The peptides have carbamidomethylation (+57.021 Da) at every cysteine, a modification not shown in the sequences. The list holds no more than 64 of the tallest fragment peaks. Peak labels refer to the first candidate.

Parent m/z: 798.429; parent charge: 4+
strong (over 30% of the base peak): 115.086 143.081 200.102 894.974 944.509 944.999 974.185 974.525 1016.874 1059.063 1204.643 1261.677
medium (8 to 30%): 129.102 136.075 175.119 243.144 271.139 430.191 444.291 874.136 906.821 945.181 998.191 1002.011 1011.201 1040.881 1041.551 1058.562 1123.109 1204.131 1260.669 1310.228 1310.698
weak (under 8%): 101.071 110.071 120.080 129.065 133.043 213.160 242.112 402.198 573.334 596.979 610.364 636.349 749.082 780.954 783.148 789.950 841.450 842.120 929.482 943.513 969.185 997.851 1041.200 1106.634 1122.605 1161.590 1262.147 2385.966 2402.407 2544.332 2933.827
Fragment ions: 115.086: a2+, 1016.874: y27+++, 974.525: y25+++ isotope, 143.081: b2+, 200.102: b3+, 944.509: y16++, 894.974: y15++, 1059.063: y18++ isotope, 1204.643: y20++ isotope, 974.185: y25+++, 1002.011: y17++, 1058.562: y18++, 998.191: y26+++ isotope, 1260.669: y21++, 1204.131: y20++, 271.139: b4+, 906.821: y23+++, 243.144: a4+, 136.075: Y immonium, 175.119: y1+, 945.181: y24+++, 444.291: y4+, 1310.228: y22++, 129.065: internal-AG, 997.851: y26+++, 101.071: internal-AG-CO, 1122.605: y19++, 573.334: y5+, 929.482: b10-H2O+, 133.043: C(cam) immonium, 596.979: y15+++, 213.160: internal-VL
Peptide call: AAGASDVVLYKIDVPANRYDLLCLEGLVR (99%)
PTMs: only the fixed ones
Elemental formula: C142H232N38O43S
Bonds covered: 16 of 28
Taxon: Homo sapiens
Precursor neutral mass: 3189.687 Da
Stretches of unproven order: P15-L24, G26-V28

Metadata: Species: Homo sapiens. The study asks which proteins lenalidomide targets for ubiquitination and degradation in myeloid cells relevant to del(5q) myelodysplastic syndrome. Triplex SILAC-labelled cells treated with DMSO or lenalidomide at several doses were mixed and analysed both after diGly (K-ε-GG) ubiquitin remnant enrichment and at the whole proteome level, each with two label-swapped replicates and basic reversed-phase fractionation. Experimental condition: extract: whole proteome; method: triplex SILAC (light/medium/heavy), basic reversed-phase fractionation, Q Exactive; silac mix: light lenalidomide 1 uM, medium lenalidomide 10 uM, heavy DMSO; fraction: 24. Digestion protease: trypsin. For these spectra the fragmentation method was HCD.